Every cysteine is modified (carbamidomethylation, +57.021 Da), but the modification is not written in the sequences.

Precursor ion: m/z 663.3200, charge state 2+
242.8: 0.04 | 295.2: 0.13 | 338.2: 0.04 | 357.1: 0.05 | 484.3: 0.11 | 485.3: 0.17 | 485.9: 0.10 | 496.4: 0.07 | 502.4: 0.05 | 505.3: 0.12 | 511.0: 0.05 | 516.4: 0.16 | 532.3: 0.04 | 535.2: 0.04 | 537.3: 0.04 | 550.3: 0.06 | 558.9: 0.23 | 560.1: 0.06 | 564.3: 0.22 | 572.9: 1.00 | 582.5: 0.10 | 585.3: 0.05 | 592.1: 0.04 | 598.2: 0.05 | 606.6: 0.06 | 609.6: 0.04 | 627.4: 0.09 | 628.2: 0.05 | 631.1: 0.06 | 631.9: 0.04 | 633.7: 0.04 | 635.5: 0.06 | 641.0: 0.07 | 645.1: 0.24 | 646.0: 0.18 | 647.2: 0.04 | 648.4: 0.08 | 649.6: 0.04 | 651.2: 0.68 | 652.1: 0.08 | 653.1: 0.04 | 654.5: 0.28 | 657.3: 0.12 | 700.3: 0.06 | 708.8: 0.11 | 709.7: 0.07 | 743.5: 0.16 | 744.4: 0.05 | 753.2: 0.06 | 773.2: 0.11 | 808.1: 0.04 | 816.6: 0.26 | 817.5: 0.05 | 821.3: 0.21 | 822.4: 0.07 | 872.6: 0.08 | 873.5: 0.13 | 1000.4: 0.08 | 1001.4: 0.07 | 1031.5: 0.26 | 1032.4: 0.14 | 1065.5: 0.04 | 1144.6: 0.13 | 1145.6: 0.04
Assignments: 295.2 -> y2+ | 505.3 -> y4+ | 821.3 -> b7+ | 1031.5 -> b9+ | 516.4 -> b9++ | 1144.6 -> b10+ | 572.9 -> b10++ | 338.2 -> b3-H2O+ | 657.3 -> b6-NH3+ | 532.3 -> a5+ | 654.5 -> parent-H2O++ | 822.4 -> b7+ isotope | 1032.4 -> b9+ isotope | 1145.6 -> b10+ isotope
Call: AHFGFNM[Oxidation]PILY
Certainty: 0.99
Other candidates: nothing close
Modified residues: oxidation on M7
Mass error: -1.5 ppm
Bonds covered: 3 of 10
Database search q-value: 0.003
Protein match: Glyoxylate/hydroxypyruvate reductase B (tkrA, P58220)
Residues: 164-174
Precursor neutral mass: 1324.625 Da
Order not shown by the fragments: A1-M7, P8-I9

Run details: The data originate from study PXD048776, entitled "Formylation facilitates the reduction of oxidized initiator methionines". The origin of the sample is Escherichia coli. Experimental condition: method: C18 nanoLC, Orbitrap Fusion Lumos, positive mode, DDA CID. Proteins were proteolysed with trypsin. Method used for fragmentation: CID. Low-resolution MS/MS; allow 0.5 m/z on fragment masses.